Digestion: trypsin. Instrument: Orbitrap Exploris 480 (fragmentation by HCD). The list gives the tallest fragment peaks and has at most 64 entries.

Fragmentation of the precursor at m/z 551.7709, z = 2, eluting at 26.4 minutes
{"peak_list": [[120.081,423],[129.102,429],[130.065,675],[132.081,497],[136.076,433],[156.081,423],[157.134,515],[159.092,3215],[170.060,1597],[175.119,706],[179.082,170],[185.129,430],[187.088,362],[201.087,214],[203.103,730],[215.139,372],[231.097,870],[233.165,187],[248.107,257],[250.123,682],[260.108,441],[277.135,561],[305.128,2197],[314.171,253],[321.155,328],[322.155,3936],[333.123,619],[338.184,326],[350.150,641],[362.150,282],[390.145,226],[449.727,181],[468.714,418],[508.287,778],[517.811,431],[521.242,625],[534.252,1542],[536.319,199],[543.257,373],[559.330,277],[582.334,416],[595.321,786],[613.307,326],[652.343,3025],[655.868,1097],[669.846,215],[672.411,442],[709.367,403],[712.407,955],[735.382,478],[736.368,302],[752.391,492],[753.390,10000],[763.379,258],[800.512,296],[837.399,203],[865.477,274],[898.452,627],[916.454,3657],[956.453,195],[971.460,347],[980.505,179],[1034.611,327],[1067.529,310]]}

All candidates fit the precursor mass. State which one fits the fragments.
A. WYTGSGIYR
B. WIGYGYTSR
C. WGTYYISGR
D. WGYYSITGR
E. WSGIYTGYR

WYTGSGIYR, choice A. b and y ions that find a matching peak: 8 for A, 2 for B, 3 for C, 2 for D and 3 for E.

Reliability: 99%
Marked peaks:
- 136.076: imm. Y
- 159.092: imm. W
- 175.119: y1
- 321.155: y2-NH3
- 322.155: a2
- 338.184: y2
- 350.150: b2
- 449.727: y8-H2O^2+
- 508.287: y4
- 543.257: prec-NH3^2+
- 595.321: y5
- 652.343: y6
- 735.382: y7-H2O
- 736.368: y7-NH3
- 753.390: y7
- 898.452: y8-H2O
- 916.454: y8